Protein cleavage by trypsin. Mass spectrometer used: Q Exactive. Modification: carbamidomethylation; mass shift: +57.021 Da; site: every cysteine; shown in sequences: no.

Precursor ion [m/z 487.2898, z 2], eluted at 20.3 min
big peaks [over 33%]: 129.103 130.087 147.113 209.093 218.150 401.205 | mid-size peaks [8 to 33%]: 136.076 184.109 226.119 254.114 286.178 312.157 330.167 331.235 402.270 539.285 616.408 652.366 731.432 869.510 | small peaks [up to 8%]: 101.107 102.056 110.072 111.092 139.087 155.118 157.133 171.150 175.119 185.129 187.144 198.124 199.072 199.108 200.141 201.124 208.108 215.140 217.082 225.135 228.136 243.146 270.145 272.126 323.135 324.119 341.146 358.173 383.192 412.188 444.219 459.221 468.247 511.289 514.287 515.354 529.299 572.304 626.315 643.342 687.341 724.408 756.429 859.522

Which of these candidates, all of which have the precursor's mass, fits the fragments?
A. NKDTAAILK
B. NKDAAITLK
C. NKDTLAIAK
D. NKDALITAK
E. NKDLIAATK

Choice C, NKDTLAIAK. A count of matched b and y ions gives 8 for A, 6 for B, 14 for C, 8 for D and 6 for E.

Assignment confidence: very high, 99%
Fragment annotation: 129.103 y1-H2O; 218.150 y2; 147.113 y1; 130.087 y1-NH3; 401.205 int. DTLA; 330.167 int. DTL; 731.432 y7; 312.157 int. DTL-H2O; 226.119 b2-NH3; 331.235 y3; 616.408 y6; 402.270 y4; 286.178 int. TLA; 200.141 y2-H2O; 643.342 b6; 243.146 b2; 341.146 b3-NH3; 859.522 y8; 358.173 b3; 201.124 y2-NH3; 101.107 K immonium; 572.304 b5; 626.315 b6-NH3; 515.354 y5; 756.429 b7; 225.135 b2-H2O; 459.221 b4